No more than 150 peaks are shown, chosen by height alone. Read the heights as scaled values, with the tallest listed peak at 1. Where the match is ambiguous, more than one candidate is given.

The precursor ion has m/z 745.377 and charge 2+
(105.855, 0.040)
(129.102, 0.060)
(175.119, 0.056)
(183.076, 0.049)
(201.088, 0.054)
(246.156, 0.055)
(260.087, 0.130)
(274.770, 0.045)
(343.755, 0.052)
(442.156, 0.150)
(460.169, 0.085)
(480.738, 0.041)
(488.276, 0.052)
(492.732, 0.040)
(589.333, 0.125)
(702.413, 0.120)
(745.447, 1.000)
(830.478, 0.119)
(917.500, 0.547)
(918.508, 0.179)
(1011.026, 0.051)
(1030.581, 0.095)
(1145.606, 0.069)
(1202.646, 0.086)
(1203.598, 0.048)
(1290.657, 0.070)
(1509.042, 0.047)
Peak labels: 175.119 [y1 +R], 246.156 [y2 +A], 488.276 [y4 +EI], 589.333 [y5 +T], 702.413 [y6 +I], 830.478 [y7 +Q], 917.500 [y8 +S], 1030.581 [y9 +I], 1145.606 [y10 +D], 1202.646 [y11 +G], 201.088 [b2 +EA], 460.169 [b5 +SGD], 183.076 [b2-H2O], 442.156 [b5-H2O], 260.087 [SGD internal], 918.508 [y8 isotope]
Assignment: EASGDISQITEIAR
ID confidence: 0.99
Molecular formula: C61H104N18O25 | Bonds covered: 11 of 13 | Order not shown by the fragments: E1-A2, E11-I12

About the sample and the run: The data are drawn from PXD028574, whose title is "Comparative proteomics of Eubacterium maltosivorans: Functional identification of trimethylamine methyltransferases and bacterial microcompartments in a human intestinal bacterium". Taxon: Eubacterium maltosivorans. The protease here was trypsin. Fragmentation was carried out by HCD, with Orbitrap Exploris 480 as the instrument.